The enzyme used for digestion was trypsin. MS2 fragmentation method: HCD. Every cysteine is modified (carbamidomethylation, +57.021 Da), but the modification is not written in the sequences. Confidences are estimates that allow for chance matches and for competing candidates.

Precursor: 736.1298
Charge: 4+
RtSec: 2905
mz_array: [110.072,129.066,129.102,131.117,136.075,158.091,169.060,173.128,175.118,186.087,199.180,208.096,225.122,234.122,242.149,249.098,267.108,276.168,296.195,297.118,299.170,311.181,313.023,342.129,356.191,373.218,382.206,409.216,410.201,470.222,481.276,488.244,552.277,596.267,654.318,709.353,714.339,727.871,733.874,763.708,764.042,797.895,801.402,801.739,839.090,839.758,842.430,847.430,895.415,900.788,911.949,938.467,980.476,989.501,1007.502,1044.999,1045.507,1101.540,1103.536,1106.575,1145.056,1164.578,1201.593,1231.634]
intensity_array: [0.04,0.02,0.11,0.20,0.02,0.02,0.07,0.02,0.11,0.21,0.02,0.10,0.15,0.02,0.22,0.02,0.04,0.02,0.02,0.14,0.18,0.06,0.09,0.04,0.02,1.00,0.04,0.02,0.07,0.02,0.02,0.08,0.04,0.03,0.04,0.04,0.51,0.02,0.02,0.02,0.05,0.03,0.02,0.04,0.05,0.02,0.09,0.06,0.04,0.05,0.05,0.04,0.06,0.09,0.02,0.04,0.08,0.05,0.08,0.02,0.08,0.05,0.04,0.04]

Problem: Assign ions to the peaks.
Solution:
y(1) 175.118
y(2) 276.168
y(3) 373.218
y(4) 488.244
y(6) 714.339
y(7) 842.430
y(8) 989.501
y(9) 1103.536
y(9)++ 552.277
y(10) 1231.634
y(13)++ 797.895
y(14)++ 847.430
y(15)++ 911.949
y(16)++ 980.476
y(17)++ 1044.999
y(18)++ 1101.540
y(19)++ 1145.056
y(19)+++ 763.708
y(20)++ 1201.593
y(20)+++ 801.402
y(21)+++ 839.090
y(23)+++ 900.788
b(2) 242.149
b(3) 299.170
y(1)-NH3 158.091
y(3)-NH3 356.191
b(2)-NH3 225.122
b(4)-H2O 409.216
b(4)-NH3 410.201
int. QG 186.087
int. EH-H2O 249.098
int. EH 267.108
int. PED 342.129
int. KPED 470.222
imm. H 110.072
imm. Y 136.075
y(19)+++ 13C 764.042
y(20)+++ 13C 801.739
y(17)++ 13C 1045.507

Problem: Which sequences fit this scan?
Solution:
  LQGQLLSIEHEVEAYKNFKPEDPTR	99%

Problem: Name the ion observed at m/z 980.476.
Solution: The identity of the m/z 980.476 peak is y(16)++: the last 16 residues (HEVEAYKNFKPEDPTR), charge 2+.

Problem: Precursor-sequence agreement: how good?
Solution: The error is -2.7 ppm, given a calculated m/z of 736.1318.

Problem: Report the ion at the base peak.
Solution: m/z 373.218 is y(3): the last 3 residues (PTR), charge 1+.